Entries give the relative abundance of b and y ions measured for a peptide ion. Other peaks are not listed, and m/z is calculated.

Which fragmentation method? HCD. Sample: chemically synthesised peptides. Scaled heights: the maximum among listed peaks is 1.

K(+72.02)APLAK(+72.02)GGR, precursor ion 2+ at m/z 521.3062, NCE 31
m/z=175.119, I=0.12 y1
m/z=232.140, I=0.01 y2
m/z=272.160, I=0.24 b2
m/z=289.162, I=0.07 y3
m/z=369.213, I=0.04 b3
m/z=385.730, I=0.53 y7++
m/z=421.248, I=0.04 y8++
m/z=482.297, I=0.02 b4
m/z=489.278, I=0.10 y4
m/z=553.334, I=0.02 b5
m/z=560.315, I=0.29 y5
m/z=673.399, I=0.09 y6
m/z=770.452, I=1.00 y7
m/z=841.489, I=0.07 y8

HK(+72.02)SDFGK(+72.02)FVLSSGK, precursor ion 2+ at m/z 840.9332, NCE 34
m/z=147.113, I=0.15 y1
m/z=204.134, I=0.31 y2
m/z=291.166, I=0.38 y3
m/z=338.182, I=1.00 b2
m/z=378.198, I=0.64 y4
m/z=425.214, I=0.05 b3
m/z=472.727, I=0.09 b7++
m/z=491.282, I=0.46 y5
m/z=540.241, I=0.18 b4
m/z=546.261, I=0.06 b8++
m/z=590.351, I=0.21 y6
m/z=595.796, I=0.03 b9++
m/z=687.310, I=0.08 b5
m/z=737.419, I=0.14 y7
m/z=744.331, I=0.07 b6
m/z=937.535, I=0.05 y8
m/z=944.447, I=0.42 b7
m/z=994.557, I=0.11 y9
m/z=1091.516, I=0.39 b8
m/z=1141.625, I=0.13 y10
m/z=1190.584, I=0.28 b9
m/z=1256.652, I=0.07 y11
m/z=1303.668, I=0.13 b10
m/z=1343.684, I=0.41 y12
m/z=1390.700, I=0.04 b11
m/z=1534.754, I=0.03 b13
m/z=1543.800, I=0.13 y13

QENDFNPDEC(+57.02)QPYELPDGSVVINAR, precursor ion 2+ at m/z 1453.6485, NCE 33
m/z=175.119, I=0.21 y1
m/z=258.108, I=0.10 b2
m/z=360.199, I=0.19 y3
m/z=473.283, I=0.17 y4
m/z=815.473, I=0.50 y8
m/z=1027.553, I=1.00 y10
m/z=1140.637, I=0.26 y11
m/z=1529.796, I=0.48 y14

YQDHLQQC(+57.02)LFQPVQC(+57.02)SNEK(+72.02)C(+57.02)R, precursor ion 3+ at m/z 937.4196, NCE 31
m/z=175.119, I=0.68 y1
m/z=292.129, I=0.02 b2
m/z=535.266, I=1.00 y3
m/z=731.333, I=0.05 b11++
m/z=778.351, I=0.11 y5
m/z=785.358, I=0.28 b6
m/z=913.416, I=0.41 b7
m/z=973.438, I=0.36 b15++
m/z=1013.451, I=0.42 y15++
m/z=1238.555, I=0.05 b19++
m/z=1324.094, I=0.04 y20++
m/z=1349.594, I=0.07 y10
m/z=1461.658, I=0.03 b11

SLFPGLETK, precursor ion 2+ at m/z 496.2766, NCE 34
m/z=147.113, I=0.36 y1
m/z=201.123, I=0.60 b2
m/z=248.160, I=0.15 y2
m/z=322.684, I=0.33 y6++
m/z=348.192, I=0.04 b3
m/z=377.203, I=0.06 y3
m/z=396.219, I=0.05 y7++
m/z=547.309, I=0.24 y5
m/z=644.361, I=1.00 y6
m/z=791.430, I=0.31 y7

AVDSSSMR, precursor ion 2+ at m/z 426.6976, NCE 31
m/z=171.113, I=0.24 b2
m/z=175.119, I=0.17 y1
m/z=240.615, I=0.01 y4++
m/z=286.140, I=0.06 b3
m/z=306.159, I=0.03 y2
m/z=373.172, I=0.04 b4
m/z=393.191, I=0.09 y3
m/z=460.204, I=0.01 b5
m/z=480.223, I=0.09 y4
m/z=547.236, I=0.01 b6
m/z=567.255, I=0.32 y5
m/z=682.282, I=1.00 y6
m/z=781.351, I=0.04 y7

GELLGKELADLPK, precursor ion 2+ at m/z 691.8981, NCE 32
m/z=147.113, I=0.06 y1
m/z=244.166, I=0.44 y2
m/z=300.155, I=0.24 b3
m/z=357.250, I=0.02 y3
m/z=364.203, I=0.01 b7++
m/z=413.239, I=0.11 b4
m/z=470.261, I=0.17 b5
m/z=472.277, I=0.03 y4
m/z=543.314, I=0.07 y5
m/z=598.356, I=0.01 b6
m/z=656.398, I=0.20 y6
m/z=727.398, I=1.00 b7
m/z=785.440, I=0.02 y7
m/z=913.535, I=0.05 y8
m/z=1139.631, I=0.01 b11
m/z=1236.683, I=0.01 b12

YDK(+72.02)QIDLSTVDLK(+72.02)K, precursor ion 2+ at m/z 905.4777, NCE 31
m/z=147.113, I=0.17 y1
m/z=279.098, I=0.05 b2
m/z=347.229, I=0.43 y2
m/z=460.313, I=0.32 y3
m/z=479.214, I=1.00 b3
m/z=575.340, I=0.33 y4
m/z=607.272, I=0.34 b4
m/z=674.408, I=0.12 y5
m/z=720.356, I=0.11 b5
m/z=766.432, I=0.01 y12++
m/z=775.456, I=0.14 y6
m/z=832.425, I=0.01 b13++
m/z=835.383, I=0.11 b6
m/z=862.488, I=0.50 y7
m/z=975.572, I=0.29 y8
m/z=1035.499, I=0.01 b8
m/z=1090.599, I=0.61 y9
m/z=1203.683, I=0.40 y10
m/z=1331.742, I=0.19 y11
m/z=1350.642, I=0.01 b11
m/z=1463.726, I=0.01 b12
m/z=1531.858, I=0.03 y12

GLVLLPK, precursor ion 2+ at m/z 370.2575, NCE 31
m/z=147.113, I=0.10 y1
m/z=171.113, I=0.38 b2
m/z=235.670, I=0.01 y4++
m/z=244.166, I=1.00 y2
m/z=270.181, I=0.09 b3
m/z=285.205, I=0.05 y5++
m/z=357.250, I=0.26 y3
m/z=383.265, I=0.02 b4
m/z=470.334, I=0.31 y4
m/z=496.349, I=0.01 b5
m/z=569.402, I=0.60 y5
m/z=593.402, I=0.01 b6

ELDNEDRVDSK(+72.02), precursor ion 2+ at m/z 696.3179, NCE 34
m/z=243.134, I=0.14 b2
m/z=358.161, I=0.18 b3
m/z=472.204, I=0.27 b4
m/z=676.362, I=0.46 y5
m/z=716.273, I=0.04 b6
m/z=920.432, I=1.00 y7
m/z=1149.502, I=0.02 y9

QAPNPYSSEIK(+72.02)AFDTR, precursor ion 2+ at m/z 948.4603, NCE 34
m/z=175.119, I=0.84 y1
m/z=276.167, I=1.00 y2
m/z=391.194, I=0.35 y3
m/z=1225.606, I=0.89 y10
m/z=1485.722, I=0.65 y12

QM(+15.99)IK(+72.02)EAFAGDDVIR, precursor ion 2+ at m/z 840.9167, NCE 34
m/z=175.119, I=0.99 y1
m/z=276.101, I=0.40 b2
m/z=288.203, I=0.23 y2
m/z=387.271, I=0.29 y3
m/z=389.185, I=0.29 b3
m/z=502.298, I=0.37 y4
m/z=674.347, I=0.41 y6
m/z=745.384, I=0.60 y7
m/z=892.452, I=0.68 y8
m/z=963.489, I=1.00 y9
m/z=1092.532, I=0.90 y10
m/z=1292.648, I=0.66 y11
m/z=1405.732, I=0.52 y12